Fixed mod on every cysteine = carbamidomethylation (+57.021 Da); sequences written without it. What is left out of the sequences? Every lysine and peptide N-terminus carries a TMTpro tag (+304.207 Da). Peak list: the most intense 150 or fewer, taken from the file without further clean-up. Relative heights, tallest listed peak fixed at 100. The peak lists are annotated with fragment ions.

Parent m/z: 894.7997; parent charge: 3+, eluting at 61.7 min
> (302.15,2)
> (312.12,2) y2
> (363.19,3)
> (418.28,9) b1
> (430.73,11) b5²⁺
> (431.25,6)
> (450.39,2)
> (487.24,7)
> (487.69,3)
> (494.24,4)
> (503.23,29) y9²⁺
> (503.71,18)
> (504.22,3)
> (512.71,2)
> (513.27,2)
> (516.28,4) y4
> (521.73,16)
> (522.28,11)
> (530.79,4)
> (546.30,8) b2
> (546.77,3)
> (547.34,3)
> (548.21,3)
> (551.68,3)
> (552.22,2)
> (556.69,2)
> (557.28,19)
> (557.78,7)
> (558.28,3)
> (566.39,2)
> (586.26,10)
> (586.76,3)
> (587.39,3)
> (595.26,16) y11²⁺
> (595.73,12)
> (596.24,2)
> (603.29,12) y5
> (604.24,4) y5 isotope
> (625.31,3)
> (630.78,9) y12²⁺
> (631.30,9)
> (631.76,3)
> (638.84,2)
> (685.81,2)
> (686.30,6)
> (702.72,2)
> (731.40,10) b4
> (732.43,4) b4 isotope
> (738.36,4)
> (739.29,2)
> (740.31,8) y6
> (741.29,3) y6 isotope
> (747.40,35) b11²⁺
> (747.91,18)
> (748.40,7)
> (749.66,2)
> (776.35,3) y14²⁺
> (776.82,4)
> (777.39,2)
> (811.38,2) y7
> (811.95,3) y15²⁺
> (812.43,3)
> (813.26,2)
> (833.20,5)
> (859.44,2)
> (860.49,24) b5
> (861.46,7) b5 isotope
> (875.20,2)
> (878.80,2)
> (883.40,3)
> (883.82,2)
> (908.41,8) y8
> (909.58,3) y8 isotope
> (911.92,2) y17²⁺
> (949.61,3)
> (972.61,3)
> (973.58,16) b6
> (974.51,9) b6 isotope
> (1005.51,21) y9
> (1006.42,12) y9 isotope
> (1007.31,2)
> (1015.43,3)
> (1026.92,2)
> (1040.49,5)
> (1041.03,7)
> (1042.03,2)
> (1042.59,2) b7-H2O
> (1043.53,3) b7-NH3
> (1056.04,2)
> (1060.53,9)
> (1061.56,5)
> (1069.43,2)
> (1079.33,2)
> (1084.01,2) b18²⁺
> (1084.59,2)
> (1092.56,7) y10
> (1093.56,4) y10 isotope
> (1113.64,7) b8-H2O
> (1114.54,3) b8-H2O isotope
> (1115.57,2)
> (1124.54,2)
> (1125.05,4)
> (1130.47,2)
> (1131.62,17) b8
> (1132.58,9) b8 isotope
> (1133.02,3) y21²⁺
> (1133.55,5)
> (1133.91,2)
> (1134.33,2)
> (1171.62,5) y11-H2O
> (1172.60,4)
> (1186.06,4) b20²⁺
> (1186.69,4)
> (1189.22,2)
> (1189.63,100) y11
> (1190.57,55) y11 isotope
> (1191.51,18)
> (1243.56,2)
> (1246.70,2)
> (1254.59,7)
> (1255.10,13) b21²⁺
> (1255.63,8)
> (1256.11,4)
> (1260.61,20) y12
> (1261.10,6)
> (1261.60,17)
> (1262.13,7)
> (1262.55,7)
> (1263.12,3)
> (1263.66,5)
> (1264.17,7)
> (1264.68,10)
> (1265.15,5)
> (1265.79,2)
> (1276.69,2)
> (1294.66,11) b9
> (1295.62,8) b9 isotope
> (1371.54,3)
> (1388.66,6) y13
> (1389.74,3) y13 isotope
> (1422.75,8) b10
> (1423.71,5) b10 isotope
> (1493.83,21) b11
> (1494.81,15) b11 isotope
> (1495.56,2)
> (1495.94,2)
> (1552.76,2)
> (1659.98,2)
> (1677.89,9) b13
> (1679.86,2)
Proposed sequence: IQGQELSAYQAPSPPAHSGFHR - 99%
Mods: only the fixed ones; Molecular formula: C113[13C]7H181N33[15N]2O35; Precursor mass error: +5.1 ppm; Matched intensity: 58%; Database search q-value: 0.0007; From protein: Phosphatidylethanolamine binding protein 4 (PEBP4, F6S0N0); Neutral mass: 2681.377 Da

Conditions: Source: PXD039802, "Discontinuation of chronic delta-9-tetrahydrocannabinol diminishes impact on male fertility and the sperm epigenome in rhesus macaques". Derived from Macaca mulatta. Sample conditions: run type: fraction series; material: seminal fluid; mixed conditions: pre-THC, moderate THC, heavy THC and post-discontinuation samples plus pooled reference. Peptides were generated by digestion with trypsin. MS instrument: Orbitrap Fusion. The fragment scans are low resolution (about ±0.5 m/z).